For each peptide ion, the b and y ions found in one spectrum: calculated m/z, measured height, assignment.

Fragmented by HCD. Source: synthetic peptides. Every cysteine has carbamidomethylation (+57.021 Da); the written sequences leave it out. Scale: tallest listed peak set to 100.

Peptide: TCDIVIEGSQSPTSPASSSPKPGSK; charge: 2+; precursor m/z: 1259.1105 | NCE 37
147.113	1	y1
234.145	4	y2
262.086	23	b2
291.166	4	y3
377.113	100	b3
388.219	61	y4
490.197	50	b4
516.314	4	y5
589.265	23	b5
613.367	27	y6
700.399	12	y7
702.349	5	b6
787.431	10	y8
831.392	1	b7
874.463	12	y9
945.500	2	y10
1042.553	29	y11
1129.585	8	y12
1230.632	2	y13
1327.685	23	y14
1414.717	10	y15
1542.776	2	y16
1629.808	3	y17
1686.829	8	y18
1815.872	6	y19
1817.822	1	b18
1928.956	3	y20

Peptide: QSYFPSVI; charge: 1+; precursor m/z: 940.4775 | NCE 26
216.098	6	b2
231.170	5	y2
379.161	28	b3
415.255	100	y4
526.230	29	b4
562.324	26	y5
809.383	13	b7

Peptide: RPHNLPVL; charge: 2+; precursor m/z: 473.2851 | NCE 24
132.102	10	y1
231.170	1	y2
253.135	2	b4²⁺
254.161	23	b2
309.677	42	b5²⁺
328.223	48	y3
358.204	76	b6²⁺
391.220	4	b3
407.738	89	b7²⁺
441.307	3	y4
505.263	7	b4
555.350	1	y5
618.347	100	b5
692.409	13	y6
814.468	19	b7

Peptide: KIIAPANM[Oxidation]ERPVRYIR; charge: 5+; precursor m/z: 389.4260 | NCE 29
175.119	16	y1
242.186	6	b2
288.203	2	y2
320.535	3	y7³⁺
355.270	50	b3
363.549	2	y8³⁺
402.248	9	y6²⁺
412.561	3	y9³⁺
413.229	2	b11³⁺
426.307	39	b4
450.575	39	y10³⁺
474.254	74	y11³⁺
480.299	9	y7²⁺
506.605	100	y12³⁺
530.284	5	y13³⁺
544.820	1	y8²⁺
675.359	2	y10²⁺
710.878	2	y11²⁺

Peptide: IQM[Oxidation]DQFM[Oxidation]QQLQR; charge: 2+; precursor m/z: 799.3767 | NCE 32
175.119	55	y1
242.150	100	b2
303.178	66	y2
389.185	18	b3
410.211	1	y6²⁺
416.262	60	y3
483.745	2	y7²⁺
504.212	14	b4
544.320	47	y4
547.774	3	y8²⁺
672.379	60	y5
678.805	9	y10²⁺
742.835	6	y11²⁺
779.339	5	b6
819.414	54	y6
926.375	2	b7
966.483	60	y7
1054.433	3	b8
1094.541	29	y8
1182.492	3	b9
1209.568	46	y9
1356.604	32	y10

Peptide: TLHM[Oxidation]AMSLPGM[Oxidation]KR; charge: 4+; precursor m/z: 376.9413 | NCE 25
175.119	16	y1
215.139	52	b2
285.639	3	b5²⁺
302.665	100	y5²⁺
303.214	2	y2
352.198	9	b3
359.207	15	y6²⁺
394.675	2	b7²⁺
402.723	21	y7²⁺
430.875	26	y11³⁺
450.249	8	y3
468.244	6	y8²⁺
468.570	22	y12³⁺
499.233	2	b4
503.762	6	y9²⁺
507.271	16	y4
570.270	13	b5
577.280	2	y10²⁺
604.324	67	y5
717.408	2	y6
788.343	2	b7

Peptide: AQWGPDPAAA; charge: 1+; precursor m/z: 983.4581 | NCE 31
200.103	28	b2
329.182	100	y4
386.182	11	b3
443.204	19	b4
541.262	28	y6
598.283	28	y7
784.362	22	y8
823.373	11	b8

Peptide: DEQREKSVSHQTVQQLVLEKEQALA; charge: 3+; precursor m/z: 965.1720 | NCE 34
203.139	15	y2
245.077	6	b2
402.235	4	y4
529.237	12	b4
598.786	66	b10²⁺
658.279	11	b5
659.372	18	y6
662.816	80	b11²⁺
713.339	53	b12²⁺
762.874	64	b13²⁺
786.374	23	b6
788.415	19	y7
826.903	85	b14²⁺
873.406	9	b7
890.932	97	b15²⁺
901.499	16	y8
947.474	100	b16²⁺
972.474	27	b8
997.008	84	b17²⁺
1000.567	11	y9
1053.551	29	b18²⁺
1054.571	17	y19²⁺
1059.506	8	b9
1118.072	33	b19²⁺
1196.565	14	b10

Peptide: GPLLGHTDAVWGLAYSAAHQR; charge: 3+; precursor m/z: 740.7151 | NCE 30
155.081	19	b2
175.119	15	y1
268.166	21	b3
303.178	8	y2
335.175	16	y6²⁺
416.707	25	y7²⁺
440.236	23	y3
452.225	15	y8²⁺
508.767	10	y9²⁺
511.274	20	y4
537.278	17	y10²⁺
575.330	6	b6
582.311	28	y5
602.809	54	b12²⁺
630.318	7	y11²⁺
659.351	9	b13²⁺
669.343	80	y6
694.870	8	b14²⁺
823.408	6	y15²⁺
832.406	100	y7
862.442	25	b9
891.937	9	y16²⁺
903.443	88	y8
920.448	25	y17²⁺
961.510	66	b10
1016.527	8	y9
1033.532	7	y19²⁺
1073.549	34	y10
1147.589	7	b11
1204.611	33	b12
1259.628	7	y11

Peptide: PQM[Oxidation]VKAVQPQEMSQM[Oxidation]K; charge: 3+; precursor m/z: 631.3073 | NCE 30
147.113	7	y1
226.119	37	b2
294.148	10	y2
336.181	2	b6²⁺
373.154	14	b3
385.715	6	b7²⁺
422.207	2	y3
449.744	16	b8²⁺
472.222	23	b4
497.720	87	y8²⁺
509.239	18	y4
562.300	6	b10²⁺
600.317	8	b5
626.821	9	b11²⁺
640.279	21	y5
671.354	9	b6
692.342	4	b12²⁺
710.850	6	y12²⁺
760.384	6	y13²⁺
769.322	32	y6
833.902	21	y14²⁺
897.380	10	y7
897.931	5	y15²⁺
898.482	31	b8
994.433	100	y8
1122.492	2	y9

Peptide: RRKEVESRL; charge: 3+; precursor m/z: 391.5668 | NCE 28
132.102	50	y1
157.108	8	b2²⁺
221.156	37	b3²⁺
285.677	58	b4²⁺
313.210	16	b2
375.235	83	y3
399.733	100	b6²⁺
430.745	12	y7²⁺
443.249	12	b7²⁺
504.278	92	y4
603.346	64	y5
732.389	29	y6
860.484	17	y7

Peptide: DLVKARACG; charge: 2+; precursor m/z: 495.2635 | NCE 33
229.118	76	b2
236.070	6	y2
307.107	2	y3
328.187	7	b3
331.674	34	y6²⁺
342.214	2	b6²⁺
377.732	2	b7²⁺
381.208	65	y7²⁺
437.750	24	y8²⁺
457.747	4	b8²⁺
463.208	10	y4
527.319	2	b5
534.245	70	y5
662.340	100	y6
683.420	1	b6
754.457	1	b7
761.409	42	y7

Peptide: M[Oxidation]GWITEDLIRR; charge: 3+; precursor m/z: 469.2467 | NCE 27
175.119	5	y1
205.064	8	b2
222.656	1	y3²⁺
279.198	14	y4²⁺
336.711	6	y5²⁺
391.143	13	b3
401.233	5	y6²⁺
451.756	61	y7²⁺
504.228	1	b4
508.298	100	y8²⁺
557.388	1	y4
601.338	40	y9²⁺
629.849	44	y10²⁺
672.415	1	y5